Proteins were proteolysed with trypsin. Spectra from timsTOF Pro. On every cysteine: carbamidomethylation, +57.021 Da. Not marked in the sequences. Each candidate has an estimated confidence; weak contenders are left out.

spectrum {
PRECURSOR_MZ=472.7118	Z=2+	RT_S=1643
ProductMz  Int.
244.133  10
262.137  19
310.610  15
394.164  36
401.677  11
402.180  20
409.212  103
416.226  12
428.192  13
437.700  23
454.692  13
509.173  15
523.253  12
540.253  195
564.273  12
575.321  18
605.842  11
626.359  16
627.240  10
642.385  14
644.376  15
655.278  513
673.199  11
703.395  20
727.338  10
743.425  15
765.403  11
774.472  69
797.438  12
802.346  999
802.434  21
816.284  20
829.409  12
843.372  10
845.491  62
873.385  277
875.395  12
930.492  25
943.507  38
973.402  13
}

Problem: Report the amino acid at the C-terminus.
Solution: That is lysine (K).

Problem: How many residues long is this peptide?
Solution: 8 amino acid residues.

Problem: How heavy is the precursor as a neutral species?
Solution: Result 943.409 Da; calc: (m/z − 1.00728) × 2.

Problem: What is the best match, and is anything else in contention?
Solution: AAFDMFDK (0.99)

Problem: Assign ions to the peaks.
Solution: 244.133 = y2-H2O, 401.677 = y6^2+, 409.212 = y3, 428.192 = y7-H2O^2+, 509.173 = internal DMFD, 540.253 = y4, 655.278 = y5, 802.346 = y6, 873.385 = y7

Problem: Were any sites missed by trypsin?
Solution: Missed sites: 0.

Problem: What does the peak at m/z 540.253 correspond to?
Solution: At m/z 540.253 the ion is y4, which denotes the last 4 residues (MFDK), charge 1+.

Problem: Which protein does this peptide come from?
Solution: EF-hand domain-containing protein (L916_16813, W2IA05), residues 26 to 33; the same sequence is also encoded elsewhere (other genes: 3).

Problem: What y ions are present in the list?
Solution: y3, y4, y5, y6 and y7.